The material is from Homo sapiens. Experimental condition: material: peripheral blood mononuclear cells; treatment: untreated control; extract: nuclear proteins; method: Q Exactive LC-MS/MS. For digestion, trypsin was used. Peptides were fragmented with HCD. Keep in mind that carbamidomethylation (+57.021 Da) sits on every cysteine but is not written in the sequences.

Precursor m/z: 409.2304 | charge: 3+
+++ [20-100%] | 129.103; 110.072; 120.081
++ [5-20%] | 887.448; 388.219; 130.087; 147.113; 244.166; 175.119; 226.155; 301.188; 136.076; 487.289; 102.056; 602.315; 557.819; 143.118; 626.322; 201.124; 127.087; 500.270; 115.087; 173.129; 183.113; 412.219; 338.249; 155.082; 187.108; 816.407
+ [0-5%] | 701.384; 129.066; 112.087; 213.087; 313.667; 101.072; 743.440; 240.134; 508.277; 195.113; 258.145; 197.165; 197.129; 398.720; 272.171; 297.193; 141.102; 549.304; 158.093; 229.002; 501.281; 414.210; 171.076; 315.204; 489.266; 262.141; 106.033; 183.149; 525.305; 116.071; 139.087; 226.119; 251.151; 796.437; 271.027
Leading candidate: LPKADVDVSGPK (firm)
Elemental formula: C54H92N14O18
Mass error: -1.7 ppm
Matched intensity: 47%
Bonds covered: 10 of 11
Measured neutral mass: 1224.669 Da
Fragment matches: y1 147.11, y2 244.17, y3 301.19, y4 388.22, y5 487.29, y6 602.32, y7 701.38, y8 816.41, y9 887.45, y10²⁺ 508.28, b5 525.31, y1-H2O 129.10, y1-NH3 130.09, y2-H2O 226.16, b4-NH3²⁺ 197.13, a2 183.15, int(PKA) 297.19, int(PKAD) 412.22